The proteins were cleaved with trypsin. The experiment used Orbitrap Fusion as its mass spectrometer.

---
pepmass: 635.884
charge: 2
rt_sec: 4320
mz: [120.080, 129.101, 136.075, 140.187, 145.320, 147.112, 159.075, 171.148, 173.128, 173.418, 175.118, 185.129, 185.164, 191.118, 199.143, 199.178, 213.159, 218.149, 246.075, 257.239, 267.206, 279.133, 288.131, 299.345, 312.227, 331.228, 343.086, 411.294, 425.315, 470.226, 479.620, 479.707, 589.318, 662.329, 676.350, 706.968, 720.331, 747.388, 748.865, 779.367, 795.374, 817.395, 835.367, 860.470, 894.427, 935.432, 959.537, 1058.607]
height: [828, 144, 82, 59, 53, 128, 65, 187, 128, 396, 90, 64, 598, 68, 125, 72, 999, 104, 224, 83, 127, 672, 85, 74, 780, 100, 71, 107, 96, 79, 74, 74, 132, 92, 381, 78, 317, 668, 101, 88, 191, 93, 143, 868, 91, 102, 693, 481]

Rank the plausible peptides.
{"VLVVLASEELAK": "99%"}

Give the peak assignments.
129.101 [y1-H2O+], 147.112 [y1+], 159.075 [internal AS], 171.148 [internal VV-CO], 185.129 [internal LA], 185.164 [a2+], 199.143 [internal VV], 213.159 [b2+], 218.149 [y2+], 312.227 [b3+], 331.228 [y3+], 411.294 [b4+], 589.318 [y5+], 676.350 [y6+], 747.388 [y7+], 860.470 [y8+], 959.537 [y9+], 1058.607 [y10+]

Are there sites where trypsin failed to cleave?
Missed sites: 0.

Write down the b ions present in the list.
b2, b3 and b4.

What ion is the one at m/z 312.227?
The peak at m/z 312.227 is the ion b3+, which here means the first 3 residues (VLV), charge 1+.

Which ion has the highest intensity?
The annotation at m/z 213.159 is b2+, which stands for the first 2 residues (VL), charge 1+.